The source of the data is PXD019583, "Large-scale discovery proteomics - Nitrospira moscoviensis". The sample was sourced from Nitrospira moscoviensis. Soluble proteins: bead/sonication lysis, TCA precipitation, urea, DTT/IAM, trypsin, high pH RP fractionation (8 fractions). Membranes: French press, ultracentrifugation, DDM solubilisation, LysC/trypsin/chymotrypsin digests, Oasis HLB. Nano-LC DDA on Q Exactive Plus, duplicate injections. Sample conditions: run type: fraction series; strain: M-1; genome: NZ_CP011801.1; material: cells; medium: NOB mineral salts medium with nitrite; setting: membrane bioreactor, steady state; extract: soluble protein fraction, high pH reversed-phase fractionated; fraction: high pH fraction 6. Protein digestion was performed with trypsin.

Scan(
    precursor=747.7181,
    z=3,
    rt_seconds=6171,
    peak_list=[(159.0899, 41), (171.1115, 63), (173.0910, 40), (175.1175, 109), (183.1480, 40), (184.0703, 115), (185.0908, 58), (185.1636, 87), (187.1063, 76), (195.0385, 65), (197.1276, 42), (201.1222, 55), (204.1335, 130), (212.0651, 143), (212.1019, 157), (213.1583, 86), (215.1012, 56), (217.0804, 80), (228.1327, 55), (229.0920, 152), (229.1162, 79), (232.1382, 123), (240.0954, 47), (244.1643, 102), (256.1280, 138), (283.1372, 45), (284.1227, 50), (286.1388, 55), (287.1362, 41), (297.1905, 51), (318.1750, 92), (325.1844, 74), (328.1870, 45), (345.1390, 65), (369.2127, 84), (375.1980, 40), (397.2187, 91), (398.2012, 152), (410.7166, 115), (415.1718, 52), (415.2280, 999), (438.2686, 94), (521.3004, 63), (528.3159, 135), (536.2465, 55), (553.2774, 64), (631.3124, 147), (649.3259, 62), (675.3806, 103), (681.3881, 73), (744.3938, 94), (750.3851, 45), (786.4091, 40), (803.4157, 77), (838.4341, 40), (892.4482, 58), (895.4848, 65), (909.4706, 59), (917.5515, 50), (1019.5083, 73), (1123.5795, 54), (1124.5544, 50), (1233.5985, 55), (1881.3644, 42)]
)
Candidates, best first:
- NNPGGLLTAAVDVSEQFLPNGK (99%)
Modifications: none
Formula: C98H157N27O33
Monoisotopic mass: 2240.1437 Da
Mass error: -5.0 ppm
Share of listed intensity explained: 59%
Bond coverage: 12 of 21
Protein: Carboxy-terminal-processing protease (ctpA, A0A0K2GG72)
Residues: 237-258
Order taken from the database: P3-L6, L7-A9, S14-Q16, G21-K22
Marked peaks:
m/z 204.13: y2
m/z 318.18: y3
m/z 415.23: y4
m/z 528.32: y5
m/z 675.38: y6
m/z 1019.51: y9
m/z 1233.60: y11
m/z 229.09: b2
m/z 553.28: b6
m/z 838.43: b9
m/z 909.47: b10
m/z 1123.58: b12
m/z 187.11: y2-NH3
m/z 397.22: y4-H2O
m/z 398.20: y4-NH3
m/z 786.41: y7-NH3
m/z 212.07: b2-NH3
m/z 536.25: b6-NH3
m/z 649.33: b7-NH3
m/z 750.39: b8-NH3
m/z 892.45: b10-NH3
m/z 171.11: internal GL
m/z 173.09: internal TA
m/z 212.10: internal NP
m/z 215.10: internal VD
m/z 217.08: internal SE
m/z 228.13: internal GGL
m/z 286.14: internal AVD
m/z 325.18: internal LPN
m/z 345.14: internal SEQ
m/z 438.27: internal PGGLL